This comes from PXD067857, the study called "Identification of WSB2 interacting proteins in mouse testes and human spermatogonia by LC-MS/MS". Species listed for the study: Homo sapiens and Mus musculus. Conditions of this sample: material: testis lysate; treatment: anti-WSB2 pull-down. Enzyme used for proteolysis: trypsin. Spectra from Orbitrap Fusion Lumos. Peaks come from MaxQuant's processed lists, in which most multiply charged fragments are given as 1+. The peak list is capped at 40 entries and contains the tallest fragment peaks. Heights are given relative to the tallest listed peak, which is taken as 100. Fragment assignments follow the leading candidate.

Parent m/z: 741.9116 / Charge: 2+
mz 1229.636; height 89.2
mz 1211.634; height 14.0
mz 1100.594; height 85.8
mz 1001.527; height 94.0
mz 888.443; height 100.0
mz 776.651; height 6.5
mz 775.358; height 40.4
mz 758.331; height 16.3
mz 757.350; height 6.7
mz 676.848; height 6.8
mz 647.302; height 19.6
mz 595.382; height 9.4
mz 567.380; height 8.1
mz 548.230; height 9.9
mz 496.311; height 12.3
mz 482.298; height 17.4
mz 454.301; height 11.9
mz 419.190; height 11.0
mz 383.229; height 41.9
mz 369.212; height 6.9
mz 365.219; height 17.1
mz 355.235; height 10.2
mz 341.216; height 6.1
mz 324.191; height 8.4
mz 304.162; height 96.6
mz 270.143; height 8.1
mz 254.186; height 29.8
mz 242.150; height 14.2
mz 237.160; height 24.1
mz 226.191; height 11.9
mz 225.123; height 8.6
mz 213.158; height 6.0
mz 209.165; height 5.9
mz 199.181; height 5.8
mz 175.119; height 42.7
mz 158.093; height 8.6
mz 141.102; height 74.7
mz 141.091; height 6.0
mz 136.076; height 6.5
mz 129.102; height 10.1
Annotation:
175.12,y1 +R
304.16,y2 +E
419.19,y3 +D
548.23,y4 +E
647.30,y5 +V
775.36,y6 +Q
888.44,y7 +L
1001.53,y8 +L
1100.59,y9 +V
383.23,b3 +(+26)-LKD
482.30,b4 +V
595.38,b5 +L
158.09,y1-NH3
757.35,y6-H2O
758.33,y6-NH3
365.22,b3-H2O
355.24,a3
454.30,a4
213.16,int VL
242.15,int LQ
341.22,int LQV
Match: (+26)-LKDVLLQVEDER
Chance of being right: 90%
Not ruled out: none found
Modified residues: an acetaldehyde adduct on the N-terminus
Explained intensity: 66%
Bond coverage: 9 of 11
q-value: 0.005
Protein: Myosin-9 (Myh9, Q8VDD5)
Protein's organism: Mus musculus
Residues the ladder does not order: L1-D3